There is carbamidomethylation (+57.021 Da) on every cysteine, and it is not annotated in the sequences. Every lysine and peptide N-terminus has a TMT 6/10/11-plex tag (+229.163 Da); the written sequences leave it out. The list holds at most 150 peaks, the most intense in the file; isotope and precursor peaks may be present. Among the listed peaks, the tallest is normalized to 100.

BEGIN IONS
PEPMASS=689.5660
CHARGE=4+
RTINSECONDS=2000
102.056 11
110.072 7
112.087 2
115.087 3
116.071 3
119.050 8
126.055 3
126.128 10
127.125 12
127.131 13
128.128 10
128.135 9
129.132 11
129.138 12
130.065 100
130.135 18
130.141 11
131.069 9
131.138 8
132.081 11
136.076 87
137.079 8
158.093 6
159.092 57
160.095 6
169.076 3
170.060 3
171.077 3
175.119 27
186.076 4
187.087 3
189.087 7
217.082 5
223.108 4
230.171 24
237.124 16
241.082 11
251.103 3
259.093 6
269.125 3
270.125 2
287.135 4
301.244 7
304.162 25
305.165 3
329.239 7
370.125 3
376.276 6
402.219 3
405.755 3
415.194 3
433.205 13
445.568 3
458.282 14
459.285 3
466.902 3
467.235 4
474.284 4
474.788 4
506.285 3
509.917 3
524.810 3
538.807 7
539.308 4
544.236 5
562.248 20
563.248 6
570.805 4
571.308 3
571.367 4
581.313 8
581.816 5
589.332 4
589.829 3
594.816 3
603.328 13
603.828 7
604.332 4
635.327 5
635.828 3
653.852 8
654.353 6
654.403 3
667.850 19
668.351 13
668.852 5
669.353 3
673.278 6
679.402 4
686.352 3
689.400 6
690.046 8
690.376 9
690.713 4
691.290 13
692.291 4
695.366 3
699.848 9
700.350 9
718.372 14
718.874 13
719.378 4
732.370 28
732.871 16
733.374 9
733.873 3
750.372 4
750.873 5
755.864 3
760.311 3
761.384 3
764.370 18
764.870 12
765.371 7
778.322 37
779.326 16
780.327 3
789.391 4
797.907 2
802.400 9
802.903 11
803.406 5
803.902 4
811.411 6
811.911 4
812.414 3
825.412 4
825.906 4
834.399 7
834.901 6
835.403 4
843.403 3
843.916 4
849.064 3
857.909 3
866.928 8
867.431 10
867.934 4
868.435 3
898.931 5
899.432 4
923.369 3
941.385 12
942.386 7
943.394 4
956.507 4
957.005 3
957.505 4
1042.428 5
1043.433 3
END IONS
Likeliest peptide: VELM[+15.9949]RHEEEEWTYSEEEER
Chance of being right: 0.99
Also possible: none
Intensity explained: 56%
Bond coverage: 16 of 18
Source protein: Titin (Ttn, A2ASS6)
Measured neutral mass: 2754.235 Da
Ions assigned: y1 = 175.119; y2 = 304.162; y3 = 433.205; y4 = 562.248; y5 = 691.290; y6 = 778.322; y7 = 941.385; y8 = 1042.428; b1 = 329.239; b2 = 458.282; b3 = 571.367; b6++ = 506.285; b7++ = 570.805; b8++ = 635.327; b9++ = 699.848; b9+++ = 466.902; b10++ = 764.370; b10+++ = 509.917; y1-NH3 = 158.093; y2-NH3 = 287.135; y3-H2O = 415.194; y4-H2O = 544.236; y5-H2O = 673.278; y6-H2O = 760.311; y7-H2O = 923.369; b4-CH4SO = 654.403; b10-NH3++ = 755.864; b12-H2O++ = 898.931; a1 = 301.244; SE-CO internal = 189.087; SE internal = 217.082; YS-CO internal = 223.108; EE-H2O internal = 241.082; YS internal = 251.103; EE internal = 259.093; E immonium = 102.056; H immonium = 110.072; R-NH3 immonium = 112.087; Y immonium = 136.076; W immonium = 159.092; intact tag = 230.171; reporter = 126.128; reporter = 127.125; reporter = 127.131; reporter = 128.128; reporter = 128.135; reporter = 129.132; reporter = 129.138; reporter = 130.135; reporter = 130.141; reporter = 131.138; Y immonium iso1 = 137.079; W immonium iso1 = 160.095; y2 iso1 = 305.165; b2 iso1 = 459.285; b9+++ iso1 = 467.235; y4 iso1 = 563.248; b7++ iso1 = 571.308; b8++ iso1 = 635.828; y5 iso1 = 692.291; b9++ iso1 = 700.350; b10++ iso1 = 764.870; b10++ iso2 = 765.371; y6 iso1 = 779.326; y6 iso2 = 780.327; b12-H2O++ iso1 = 899.432; y7 iso1 = 942.386; y7 iso2 = 943.394; y8 iso1 = 1043.433

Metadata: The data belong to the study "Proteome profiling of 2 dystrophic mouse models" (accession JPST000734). Species of origin: Mus musculus. Proteolysis was carried out with trypsin. MS2 spectra: HCD, acquired on Q Exactive.